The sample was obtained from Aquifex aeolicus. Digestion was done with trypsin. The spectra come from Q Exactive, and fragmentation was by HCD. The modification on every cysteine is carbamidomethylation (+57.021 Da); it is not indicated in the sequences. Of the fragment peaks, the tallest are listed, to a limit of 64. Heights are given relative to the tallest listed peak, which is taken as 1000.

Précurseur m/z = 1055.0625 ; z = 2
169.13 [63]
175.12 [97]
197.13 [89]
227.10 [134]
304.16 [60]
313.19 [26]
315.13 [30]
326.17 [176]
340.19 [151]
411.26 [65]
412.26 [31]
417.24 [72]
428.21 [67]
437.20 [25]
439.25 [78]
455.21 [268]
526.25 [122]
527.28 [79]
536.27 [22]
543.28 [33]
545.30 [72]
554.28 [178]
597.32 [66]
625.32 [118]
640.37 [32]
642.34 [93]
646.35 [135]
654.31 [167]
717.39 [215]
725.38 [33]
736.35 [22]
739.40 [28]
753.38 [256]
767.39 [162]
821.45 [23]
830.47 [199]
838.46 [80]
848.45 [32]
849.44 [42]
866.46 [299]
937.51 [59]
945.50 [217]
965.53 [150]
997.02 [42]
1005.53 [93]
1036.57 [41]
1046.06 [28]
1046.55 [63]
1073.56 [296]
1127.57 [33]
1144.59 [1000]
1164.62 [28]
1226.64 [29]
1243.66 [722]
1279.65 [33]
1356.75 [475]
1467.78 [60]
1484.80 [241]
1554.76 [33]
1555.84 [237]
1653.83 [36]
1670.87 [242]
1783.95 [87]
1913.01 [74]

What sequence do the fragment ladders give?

Precursor record: m/z 1055.0625 | charge 2+ | neutral mass 2108.110 Da.

Start at 19.018 (water plus a proton) and follow the y series from the C-terminus:
y1 175.12: +156.10 = R
y2 304.16: +129.04 = E
y3 417.24: +113.08 = L/I
y4 545.30: +128.06 = Q
y5 646.35: +101.05 = T
y6 717.39: +71.04 = A
y7 830.47: +113.08 = L/I
y8 945.50: +115.03 = D
y9 1073.56: +128.06 = Q
y10 1144.59: +71.03 = A
y11 1243.66: +99.07 = V
y12 1356.75: +113.09 = L/I
y13 1484.80: +128.05 = Q
y14 1555.84: +71.04 = A
y15 1670.87: +115.03 = D
y16 1783.95: +113.08 = L/I
y17 1913.01: +129.06 = E
Last y ion to whole peptide (MH+): 196.11 = a gap consistent with P + V

The b ions, taken from the N-terminus, build up from a proton (1.007):
b2 197.13: +196.12 = a gap consistent with P + V
b3 326.17: +129.04 = E
b4 439.25: +113.08 = L/I
b5 554.28: +115.03 = D
b6 625.32: +71.04 = A
b7 753.38: +128.06 = Q
b8 866.46: +113.08 = L/I
b9 965.53: +99.07 = V
b10 1036.57: +71.04 = A
b11 1164.62: +128.05 = Q
b12 1279.65: +115.03 = D

The steps fix {196.12}ELDAQLVAQDLATQLER, where a mass stands for residues that they leave open. Read L as L or I.

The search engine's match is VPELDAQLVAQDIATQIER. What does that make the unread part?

- VP: calculated 196.121, observed 196.12
The peptide's calculated mass is 2108.111 Da.

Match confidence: 99%
Peaks accounted for:
m/z 1144.59: y10
m/z 1243.66: y11
m/z 1356.75: y12
m/z 866.46: b8
m/z 1073.56: y9
m/z 455.21: internal PELD
m/z 753.38: b7
m/z 1670.87: y15
m/z 1484.80: y13
m/z 1555.84: y14
m/z 945.50: y8
m/z 717.39: y6
m/z 830.47: y7
m/z 554.28: b5
m/z 326.17: b3
m/z 654.31: internal PELDAQ
m/z 340.19: internal PEL
m/z 965.53: b9
m/z 646.35: y5
m/z 227.10: internal PE
m/z 526.25: internal PELDA
m/z 625.32: b6
m/z 175.12: y1
m/z 1005.53: y18 2+
m/z 197.13: b2
m/z 1783.95: y16
m/z 838.46: a8
m/z 439.25: b4
m/z 1913.01: y17
m/z 417.24: y3
m/z 545.30: y4
m/z 428.21: internal LDAQ
m/z 597.32: a6
m/z 411.26: a4
m/z 1046.55: prec-NH3 2+
m/z 169.13: a2
m/z 304.16: y2
m/z 1467.78: y13-NH3
m/z 849.44: b8-NH3
m/z 997.02: y18-NH3 2+
m/z 1036.57: b10
m/z 1653.83: y15-NH3
m/z 1127.57: y10-NH3
m/z 1279.65: b12
m/z 725.38: a7
m/z 848.45: b8-H2O
m/z 412.26: internal AQLV
m/z 315.13: internal DAQ
m/z 1226.64: y11-NH3
m/z 1046.06: prec-H2O 2+
m/z 1164.62: b11
m/z 313.19: internal AQL
m/z 536.27: b5-H2O
m/z 736.35: b7-NH3